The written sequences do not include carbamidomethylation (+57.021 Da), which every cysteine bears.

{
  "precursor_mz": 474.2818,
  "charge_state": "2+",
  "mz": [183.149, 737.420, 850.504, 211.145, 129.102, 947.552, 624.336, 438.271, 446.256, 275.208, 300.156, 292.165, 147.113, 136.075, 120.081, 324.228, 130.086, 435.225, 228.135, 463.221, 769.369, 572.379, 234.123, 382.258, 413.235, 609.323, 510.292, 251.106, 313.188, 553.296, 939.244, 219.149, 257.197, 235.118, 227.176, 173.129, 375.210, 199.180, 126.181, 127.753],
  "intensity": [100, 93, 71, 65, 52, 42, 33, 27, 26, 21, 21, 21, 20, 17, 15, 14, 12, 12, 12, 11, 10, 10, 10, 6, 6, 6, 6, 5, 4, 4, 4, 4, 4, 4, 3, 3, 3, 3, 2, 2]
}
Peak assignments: y1 = 147.113; y2 = 275.208; y3 = 438.271; y4 = 553.296; y5 = 624.336; y6 = 737.420; y7 = 850.504; b2 = 211.145; b3 = 324.228; b5 = 510.292; y1-H2O = 129.102; y1-NH3 = 130.086; y2-H2O = 257.197; a2 = 183.149; prec = 947.552; int. LL-CO = 199.180; int. LL = 227.176; int. YK = 292.165; int. LAD = 300.156; int. LADY = 463.221; imm Y = 136.075
Hits:
  PLLADYKK - firm, 99%
Mods: none
Elemental formula: C45H74N10O12
Error: +0.3 ppm
Share of listed intensity explained: 82%
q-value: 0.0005
Source protein: thioredoxin-dependent peroxiredoxin (LOC113495017, A0A7E5VM30)
Location: 130-137
Protein's organism: Trichoplusia ni
Precursor neutral mass: 946.549 Da
Order taken from the database: none

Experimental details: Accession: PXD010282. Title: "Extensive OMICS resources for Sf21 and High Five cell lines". Organisms in this study: Spodoptera frugiperda and Trichoplusia ni. Recorded for this sample: strain: High Five; material: cells; extract: tryptic peptides, high pH reversed-phase prefractionated; method: MaxQuant Andromeda peak list, HCD FTMS. Protein digestion was performed with trypsin. Fragments with a clear isotope pattern were recalculated as singly charged ions.